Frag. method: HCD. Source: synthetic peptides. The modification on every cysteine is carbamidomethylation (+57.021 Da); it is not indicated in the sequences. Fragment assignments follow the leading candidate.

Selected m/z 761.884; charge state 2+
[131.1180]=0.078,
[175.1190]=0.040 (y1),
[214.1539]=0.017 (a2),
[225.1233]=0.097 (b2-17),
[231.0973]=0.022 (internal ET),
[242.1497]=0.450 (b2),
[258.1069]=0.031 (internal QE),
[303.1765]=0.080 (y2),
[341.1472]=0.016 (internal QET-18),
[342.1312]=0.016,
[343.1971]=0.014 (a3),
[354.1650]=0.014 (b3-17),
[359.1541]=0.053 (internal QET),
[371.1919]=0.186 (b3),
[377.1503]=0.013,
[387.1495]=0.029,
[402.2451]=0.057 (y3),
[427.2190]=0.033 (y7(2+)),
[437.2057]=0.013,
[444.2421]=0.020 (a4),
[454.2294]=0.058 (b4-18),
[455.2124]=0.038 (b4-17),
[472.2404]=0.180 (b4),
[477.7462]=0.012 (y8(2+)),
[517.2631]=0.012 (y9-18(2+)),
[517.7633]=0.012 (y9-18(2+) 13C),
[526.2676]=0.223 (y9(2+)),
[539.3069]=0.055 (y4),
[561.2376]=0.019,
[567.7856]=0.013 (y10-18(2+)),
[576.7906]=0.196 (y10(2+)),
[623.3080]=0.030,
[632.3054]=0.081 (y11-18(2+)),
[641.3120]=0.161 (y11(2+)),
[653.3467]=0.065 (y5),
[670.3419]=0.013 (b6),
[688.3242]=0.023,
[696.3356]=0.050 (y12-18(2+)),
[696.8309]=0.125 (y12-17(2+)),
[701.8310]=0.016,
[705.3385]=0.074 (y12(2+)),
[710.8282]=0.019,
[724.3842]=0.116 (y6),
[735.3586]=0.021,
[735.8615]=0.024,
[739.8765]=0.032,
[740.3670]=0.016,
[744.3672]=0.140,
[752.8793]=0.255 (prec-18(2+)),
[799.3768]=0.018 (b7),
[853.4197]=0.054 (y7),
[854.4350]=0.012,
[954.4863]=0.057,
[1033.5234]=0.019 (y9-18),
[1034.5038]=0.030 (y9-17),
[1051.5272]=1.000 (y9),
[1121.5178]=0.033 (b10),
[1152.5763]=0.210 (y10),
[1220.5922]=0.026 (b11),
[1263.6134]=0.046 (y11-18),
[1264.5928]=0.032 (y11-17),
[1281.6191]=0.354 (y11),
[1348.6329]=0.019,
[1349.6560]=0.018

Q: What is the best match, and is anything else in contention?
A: LQETPTEANHVQR
Reliability: 0.99

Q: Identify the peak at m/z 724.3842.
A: m/z 724.3842, ion y6, the last 6 residues (ANHVQR), charge 1+.

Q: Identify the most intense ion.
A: m/z 1051.5272 is due to y9, that is, the last 9 residues (PTEANHVQR), charge 1+.